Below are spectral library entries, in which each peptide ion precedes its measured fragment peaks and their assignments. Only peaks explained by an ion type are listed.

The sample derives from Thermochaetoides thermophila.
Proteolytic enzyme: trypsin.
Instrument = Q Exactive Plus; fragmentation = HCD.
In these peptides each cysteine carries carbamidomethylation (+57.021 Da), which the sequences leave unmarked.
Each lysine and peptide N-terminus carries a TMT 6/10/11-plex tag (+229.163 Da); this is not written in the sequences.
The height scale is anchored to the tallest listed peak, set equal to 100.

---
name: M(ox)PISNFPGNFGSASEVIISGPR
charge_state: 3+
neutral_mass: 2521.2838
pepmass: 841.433
mz_array: [120.080,155.081,175.119,230.170,269.124,329.192,377.204,416.191,416.223,523.344,529.307,587.340,642.393,674.371,724.417,741.462,788.416,794.408,870.500,871.489,907.494,935.484,957.535,1028.571,1089.561,1115.605,1139.598,1172.625,1203.599,1319.690,1587.811]
intensity_array: [52,12,13,34,35,20,22,14,25,9,21,24,26,9,38,37,58,9,23,53,19,100,54,36,7,29,10,96,10,19,8]
ann: ["imm F","PG internal","y1","whole tag","PGN internal","y3","b1","NFPG internal","y4","b3-64","y5","b3","y6","b4","b5-64","y7","b5","y16^2","y8","b6-64","a6","b6","y9","y10","b8","y11","b9-64","y12","b9","y13","y16"]
P(correct): 0.99

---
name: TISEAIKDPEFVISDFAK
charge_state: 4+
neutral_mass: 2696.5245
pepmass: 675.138
mz_array: [120.080,227.102,230.170,376.274,447.312,594.380,601.380,658.894,660.373,699.386,709.408,731.413,763.422,771.941,778.428,796.438,844.494,845.475,891.514,895.009,909.521,951.555,1052.582]
intensity_array: [62,6,20,53,63,37,27,85,10,6,29,12,6,98,6,61,4,100,4,69,17,9,19]
ann: ["imm F","PE internal","whole tag","y1","y2","y3","b7^2","b8^2","b4","KDPE internal","y4","b5","b10-17^2","b10^2","y5-18","y5","b6","b11^2","y6-18","b12^2","y6","b13^2","b15^2"]
P(correct): 0.99

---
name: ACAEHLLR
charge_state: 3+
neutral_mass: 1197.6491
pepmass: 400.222
mz_array: [102.055,110.071,133.043,158.092,175.119,223.155,230.170,251.150,269.676,271.176,273.212,288.202,301.206,433.245,461.237,504.279,532.274,538.345,633.322,649.377,661.317,667.388,738.426]
intensity_array: [7,100,6,7,48,7,39,9,17,6,5,22,19,10,47,20,31,32,18,4,39,8,5]
ann: ["imm E","imm H","imm C(cam)","y1-17","y1","HL-28 internal","whole tag","HL internal","y4^2","y2-17","a1","y2","b1","a2","b2","a3","b3","y4","a4","y5-18","b4","y5","y6"]
P(correct): 0.99

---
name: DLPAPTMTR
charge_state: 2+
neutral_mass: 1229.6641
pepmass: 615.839
mz_array: [104.052,158.092,175.118,181.096,199.107,230.169,259.139,345.196,390.179,430.285,458.279,555.331,588.280,598.376,605.305,606.837,626.370,676.343,773.396,824.469,869.458,886.477,955.511,1056.558]
intensity_array: [7,7,47,6,9,57,10,81,7,28,43,7,10,9,15,11,66,6,100,28,7,97,14,10]
ann: ["imm M","y1-17","y1","PT-18 internal","PT internal","whole tag","y2-17","b1","y3-17","a2","b2","b3","y5-17","a4","y5","precursor-18^2","b4","y6","y7","b6","y8-17","y8","b7","b8"]
P(correct): 0.99

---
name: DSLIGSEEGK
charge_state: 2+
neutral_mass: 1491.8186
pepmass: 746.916
mz_array: [230.170,345.196,376.274,432.229,433.296,517.317,545.312,562.344,658.396,715.412,737.912,778.413,835.434,1060.533,1148.633]
intensity_array: [100,25,30,20,22,10,41,15,34,12,40,11,66,16,19]
ann: ["whole tag","b1","y1","b2","y2","a3","b3","y3","b4","b5","precursor-18^2","y5","y6","b8","y9"]
P(correct): 0.99